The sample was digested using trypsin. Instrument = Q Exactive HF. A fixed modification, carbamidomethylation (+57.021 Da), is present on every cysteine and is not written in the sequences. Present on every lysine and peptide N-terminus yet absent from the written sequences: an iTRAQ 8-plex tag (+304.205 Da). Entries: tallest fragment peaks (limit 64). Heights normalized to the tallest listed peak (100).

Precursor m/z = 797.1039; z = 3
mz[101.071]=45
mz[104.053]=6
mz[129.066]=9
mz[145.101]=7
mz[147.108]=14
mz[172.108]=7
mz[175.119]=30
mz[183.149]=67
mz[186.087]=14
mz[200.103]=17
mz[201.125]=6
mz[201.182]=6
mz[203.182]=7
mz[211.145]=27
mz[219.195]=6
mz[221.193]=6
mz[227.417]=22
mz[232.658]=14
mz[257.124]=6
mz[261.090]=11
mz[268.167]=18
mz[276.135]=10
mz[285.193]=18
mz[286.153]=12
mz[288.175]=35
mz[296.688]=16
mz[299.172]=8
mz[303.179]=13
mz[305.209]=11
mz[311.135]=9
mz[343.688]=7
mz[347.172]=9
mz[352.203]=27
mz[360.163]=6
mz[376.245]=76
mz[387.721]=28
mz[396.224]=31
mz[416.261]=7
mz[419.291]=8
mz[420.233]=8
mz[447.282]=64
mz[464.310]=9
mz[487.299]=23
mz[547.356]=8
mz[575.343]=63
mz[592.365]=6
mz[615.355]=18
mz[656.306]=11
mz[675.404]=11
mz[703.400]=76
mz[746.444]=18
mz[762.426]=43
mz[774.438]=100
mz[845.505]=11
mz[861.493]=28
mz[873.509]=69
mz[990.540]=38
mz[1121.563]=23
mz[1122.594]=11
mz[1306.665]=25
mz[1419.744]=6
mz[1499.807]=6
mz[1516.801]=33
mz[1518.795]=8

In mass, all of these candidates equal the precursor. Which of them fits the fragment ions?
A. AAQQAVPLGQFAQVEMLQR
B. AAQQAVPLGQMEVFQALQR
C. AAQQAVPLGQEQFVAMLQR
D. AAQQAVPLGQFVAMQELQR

The answer is B. How many b and y ions does each candidate match? 13 for A, 18 for B, 13 for C and 13 for D.

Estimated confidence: confident, 99%
Assigned peaks: 101.071: Imm-Q, 104.053: Imm-M, 172.108: internal-AQ-CO, 175.119: y1, 183.149: internal-PL-CO, 186.087: internal-GQ, 200.103: internal-AQ, 211.145: internal-PL, 257.124: internal-QQ, 261.090: internal-ME, 268.167: internal-AVP, 276.135: internal-FQ, 286.153: y2-NH3, 299.172: internal-QAV, 303.179: y2, 347.172: internal-FQA, 376.245: b1, 396.224: internal-QAVP, 416.261: y3, 419.291: a2, 447.282: b2, 487.299: y4, 547.356: a3, 575.343: b3, 615.355: y5, 656.306: internal-PLGQME, 675.404: a4, 703.400: b4, 746.444: a5, 762.426: y6, 774.438: b5, 861.493: y7, 873.509: b6, 990.540: y8, 1121.563: y9, 1306.665: y11, 1419.744: y12, 1516.801: y13